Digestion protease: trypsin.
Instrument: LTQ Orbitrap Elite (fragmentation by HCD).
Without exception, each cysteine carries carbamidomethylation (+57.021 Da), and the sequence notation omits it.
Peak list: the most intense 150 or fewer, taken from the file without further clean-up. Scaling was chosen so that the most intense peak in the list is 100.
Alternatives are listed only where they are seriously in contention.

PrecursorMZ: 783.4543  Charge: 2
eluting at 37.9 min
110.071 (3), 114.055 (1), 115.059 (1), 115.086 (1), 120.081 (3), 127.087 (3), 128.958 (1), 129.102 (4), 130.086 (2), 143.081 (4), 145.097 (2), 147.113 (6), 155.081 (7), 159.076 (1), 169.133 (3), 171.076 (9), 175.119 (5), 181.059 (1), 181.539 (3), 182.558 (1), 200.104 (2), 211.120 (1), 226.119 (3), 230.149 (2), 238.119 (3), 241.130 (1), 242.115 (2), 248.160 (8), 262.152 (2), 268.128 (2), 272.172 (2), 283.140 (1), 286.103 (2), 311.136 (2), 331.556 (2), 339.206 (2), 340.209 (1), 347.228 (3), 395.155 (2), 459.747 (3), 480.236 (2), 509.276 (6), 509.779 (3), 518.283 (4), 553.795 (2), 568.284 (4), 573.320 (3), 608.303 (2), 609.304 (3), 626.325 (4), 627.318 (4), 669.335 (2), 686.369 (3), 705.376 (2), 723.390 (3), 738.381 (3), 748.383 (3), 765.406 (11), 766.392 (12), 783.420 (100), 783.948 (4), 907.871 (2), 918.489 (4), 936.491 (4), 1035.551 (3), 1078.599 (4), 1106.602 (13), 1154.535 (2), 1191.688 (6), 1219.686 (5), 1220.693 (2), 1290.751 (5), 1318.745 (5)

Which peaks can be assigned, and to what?
y1-H2O 129.10, y1-NH3 130.09, y1 147.11, b2-NH3 211.12, y2-H2O 230.15, y2 248.16, y3 347.23, b9-H2O²⁺ 459.75, b10-H2O²⁺ 509.28, b10-H2O²⁺ isotope 509.78, b10²⁺ 518.28, b11²⁺ 553.80, b5 568.28, int(PQDLGP) 608.30, b7 738.38, b9-H2O 918.49, b9 936.49, b10 1035.55, a11 1078.60, b11 1106.60, a12 1191.69, b12 1219.69, b12 isotope 1220.69, a13 1290.75, b13 1318.75

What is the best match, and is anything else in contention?
#1 ARPQDLGPTVAIVTK [99%]

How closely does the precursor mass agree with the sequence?
The theoretical value, m/z 783.4541, yields a relative error of +0.2 ppm.

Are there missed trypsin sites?
None were missed.

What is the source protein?
TBC1 domain family member 5 (Tbc1d5, Q80XQ2), residues 286 to 300; the same sequence is also encoded elsewhere (other genes: 1).

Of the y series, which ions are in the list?
y1, y2 and y3.